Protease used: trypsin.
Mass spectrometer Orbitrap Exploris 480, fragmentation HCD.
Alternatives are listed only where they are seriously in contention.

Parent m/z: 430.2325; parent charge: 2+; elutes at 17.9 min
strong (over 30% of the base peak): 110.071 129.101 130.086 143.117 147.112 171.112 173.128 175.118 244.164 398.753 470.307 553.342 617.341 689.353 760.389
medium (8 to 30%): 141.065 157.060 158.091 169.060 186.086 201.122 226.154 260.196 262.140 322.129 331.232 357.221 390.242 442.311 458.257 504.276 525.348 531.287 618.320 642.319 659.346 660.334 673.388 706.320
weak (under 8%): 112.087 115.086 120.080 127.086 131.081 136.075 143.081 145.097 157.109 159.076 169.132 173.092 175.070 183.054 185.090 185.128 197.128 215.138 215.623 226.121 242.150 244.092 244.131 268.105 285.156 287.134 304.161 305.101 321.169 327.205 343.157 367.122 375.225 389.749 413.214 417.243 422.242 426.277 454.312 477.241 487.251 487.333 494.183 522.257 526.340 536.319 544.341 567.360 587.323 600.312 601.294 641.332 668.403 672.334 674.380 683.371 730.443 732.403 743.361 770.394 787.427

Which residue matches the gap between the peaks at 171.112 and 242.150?
Peak-to-peak difference 71.038; matches alanine (A), residue mass 71.037.

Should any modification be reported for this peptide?
The answer is no.

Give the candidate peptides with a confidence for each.
VAANSLER
Confidence in the match: almost certain, 99%

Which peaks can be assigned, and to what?
689.353 -> y6 | 760.389 -> y7 | 143.117 -> a2 | 171.112 -> b2 | 175.118 -> y1 | 618.320 -> y5 | 504.276 -> y4 | 158.091 -> y1-NH3 | 601.294 -> y5-NH3 | 242.150 -> b3 | 672.334 -> y6-NH3 | 304.161 -> y2 | 417.243 -> y3 | 112.087 -> immonium R-NH3 | 600.312 -> y5-H2O | 244.131 -> y4-NH3(2+) | 487.251 -> y4-NH3 | 743.361 -> y7-NH3 | 287.134 -> y2-NH3 | 157.109 -> y1-H2O

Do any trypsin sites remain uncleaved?
It has none.

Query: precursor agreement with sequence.
The calculated m/z comes out at 430.2352, for an error of -6.4 ppm.

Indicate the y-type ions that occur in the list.
y1, y2, y3, y4, y5, y6 and y7.